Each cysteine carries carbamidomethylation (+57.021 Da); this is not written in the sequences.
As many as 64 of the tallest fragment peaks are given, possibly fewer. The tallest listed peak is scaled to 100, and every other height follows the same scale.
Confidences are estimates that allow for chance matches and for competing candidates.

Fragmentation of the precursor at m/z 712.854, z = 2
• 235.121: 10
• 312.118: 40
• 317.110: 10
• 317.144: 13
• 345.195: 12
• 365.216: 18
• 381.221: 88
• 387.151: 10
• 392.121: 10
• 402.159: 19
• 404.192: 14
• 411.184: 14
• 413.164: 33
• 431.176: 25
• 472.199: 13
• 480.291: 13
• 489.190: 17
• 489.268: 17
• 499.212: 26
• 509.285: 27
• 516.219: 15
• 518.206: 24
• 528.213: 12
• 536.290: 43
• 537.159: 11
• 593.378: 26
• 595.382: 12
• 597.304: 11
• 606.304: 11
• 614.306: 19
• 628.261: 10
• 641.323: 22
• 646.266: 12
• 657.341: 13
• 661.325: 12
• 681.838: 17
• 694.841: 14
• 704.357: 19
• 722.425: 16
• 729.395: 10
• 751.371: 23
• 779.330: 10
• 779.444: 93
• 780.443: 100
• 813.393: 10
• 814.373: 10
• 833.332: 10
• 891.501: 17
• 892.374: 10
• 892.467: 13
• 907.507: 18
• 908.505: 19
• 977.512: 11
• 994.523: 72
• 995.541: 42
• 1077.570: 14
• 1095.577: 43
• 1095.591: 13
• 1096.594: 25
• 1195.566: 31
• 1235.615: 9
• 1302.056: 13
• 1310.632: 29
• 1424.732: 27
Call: [Acetyl]-ATDTSQGELVHPK [0.99]
Modifications: acetylation on the N-terminus | Chemical formula: C60H97N17O23 | Monoisotopic mass: 1423.6943 Da | Share of listed intensity explained: 42% | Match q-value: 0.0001 | Protein's organism: Homo sapiens
Matched peaks: b3-H2O = 312.118; int. TSQ = 317.144; y3 = 381.221; int. SQGE = 402.159; b4-H2O = 413.164; b4 = 431.176; y4 = 480.291; b5 = 518.206; y5 = 593.378; y11-NH3++ = 597.304; b6-H2O = 628.261; b6 = 646.266; y6 = 722.425; y7 = 779.444; y8 = 907.507; y8 13C = 908.505; y9-NH3 = 977.512; y9 = 994.523; y10-H2O = 1077.570; y10 = 1095.577

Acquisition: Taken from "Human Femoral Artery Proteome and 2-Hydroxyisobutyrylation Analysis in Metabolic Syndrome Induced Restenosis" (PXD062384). The material is from Homo sapiens. Digestion protease: trypsin. Instrument | timsTOF Pro. Multiply charged fragments may be listed at their singly charged m/z, since the data were charge-deconvoluted.